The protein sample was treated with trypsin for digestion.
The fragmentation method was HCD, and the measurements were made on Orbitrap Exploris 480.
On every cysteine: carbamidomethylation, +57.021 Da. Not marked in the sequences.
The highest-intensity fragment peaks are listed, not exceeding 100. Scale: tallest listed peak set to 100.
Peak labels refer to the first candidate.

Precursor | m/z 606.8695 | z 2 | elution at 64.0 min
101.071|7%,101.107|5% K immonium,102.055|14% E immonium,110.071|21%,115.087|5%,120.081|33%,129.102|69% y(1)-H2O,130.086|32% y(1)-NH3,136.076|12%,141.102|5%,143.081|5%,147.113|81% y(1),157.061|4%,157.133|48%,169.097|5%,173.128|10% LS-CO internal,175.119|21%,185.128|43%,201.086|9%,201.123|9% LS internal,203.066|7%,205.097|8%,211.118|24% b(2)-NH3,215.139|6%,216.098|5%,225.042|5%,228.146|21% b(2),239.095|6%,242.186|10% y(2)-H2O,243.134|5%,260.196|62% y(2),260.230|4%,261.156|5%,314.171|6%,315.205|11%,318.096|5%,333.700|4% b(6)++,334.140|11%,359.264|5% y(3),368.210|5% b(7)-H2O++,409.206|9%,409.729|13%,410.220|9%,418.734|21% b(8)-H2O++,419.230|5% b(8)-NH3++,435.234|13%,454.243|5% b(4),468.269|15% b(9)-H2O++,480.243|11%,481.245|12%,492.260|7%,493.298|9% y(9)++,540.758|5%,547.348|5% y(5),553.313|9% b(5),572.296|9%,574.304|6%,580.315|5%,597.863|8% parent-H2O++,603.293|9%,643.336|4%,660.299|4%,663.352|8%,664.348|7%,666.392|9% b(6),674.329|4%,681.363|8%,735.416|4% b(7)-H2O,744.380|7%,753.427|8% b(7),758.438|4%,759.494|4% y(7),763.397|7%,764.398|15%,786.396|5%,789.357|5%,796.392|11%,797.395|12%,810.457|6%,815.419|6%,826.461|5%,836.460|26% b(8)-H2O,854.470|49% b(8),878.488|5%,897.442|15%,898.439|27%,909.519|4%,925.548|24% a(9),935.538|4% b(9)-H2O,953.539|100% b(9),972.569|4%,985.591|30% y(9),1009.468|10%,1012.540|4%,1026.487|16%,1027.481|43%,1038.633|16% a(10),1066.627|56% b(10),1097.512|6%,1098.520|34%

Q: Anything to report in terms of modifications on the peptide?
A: No modification to report.

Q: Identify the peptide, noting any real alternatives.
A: ARPEVLSTVLK
Certainty: very strong, 99%
Alternatives: none in contention